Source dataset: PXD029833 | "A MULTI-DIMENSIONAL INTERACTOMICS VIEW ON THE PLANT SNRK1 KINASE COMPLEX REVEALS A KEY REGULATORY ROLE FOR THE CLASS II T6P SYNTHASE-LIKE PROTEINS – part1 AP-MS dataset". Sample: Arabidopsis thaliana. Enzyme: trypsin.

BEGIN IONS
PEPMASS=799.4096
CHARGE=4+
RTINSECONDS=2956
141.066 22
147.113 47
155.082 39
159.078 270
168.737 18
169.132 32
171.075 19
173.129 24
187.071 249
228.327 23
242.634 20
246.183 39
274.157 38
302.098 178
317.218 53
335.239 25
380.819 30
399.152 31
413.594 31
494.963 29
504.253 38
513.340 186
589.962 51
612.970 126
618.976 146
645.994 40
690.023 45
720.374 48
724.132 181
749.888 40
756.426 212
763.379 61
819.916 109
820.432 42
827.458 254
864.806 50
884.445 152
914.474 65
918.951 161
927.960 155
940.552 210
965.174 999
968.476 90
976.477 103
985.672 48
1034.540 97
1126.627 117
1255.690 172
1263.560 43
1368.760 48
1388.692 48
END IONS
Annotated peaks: 147.113 is y1 +K, 246.183 is y2 +V, 317.218 is y3 +A, 513.340 is y5 +PV, 756.426 is y7 +NE, 827.458 is y8 +A, 940.552 is y9 +L, 1255.690 is y12 +ESV, 1368.760 is y13 +L, 864.806 is y24+++, 965.174 is y27+++ +PGF, 724.132 is y27++++, 187.071 is b2 +DA, 302.098 is b3 +D, 399.152 is b4 +P, 159.078 is a2, 155.082 is internal PG
Top hit: DADPGFGSLQAKEMLEHLESVLANEPVAVK
Probability correct: 0.90
Formula: C140H224N36O47S
Theoretical neutral mass: 3193.5965 Da
Mass error: +4.0 ppm
Share of listed intensity explained: 60%
Backbone bonds with an ion: 13 of 29
From protein: Probable alpha,alpha-trehalose-phosphate synthase [UDP-forming] 7 (TPS7, Q9LMI0)
Position in protein: 708-737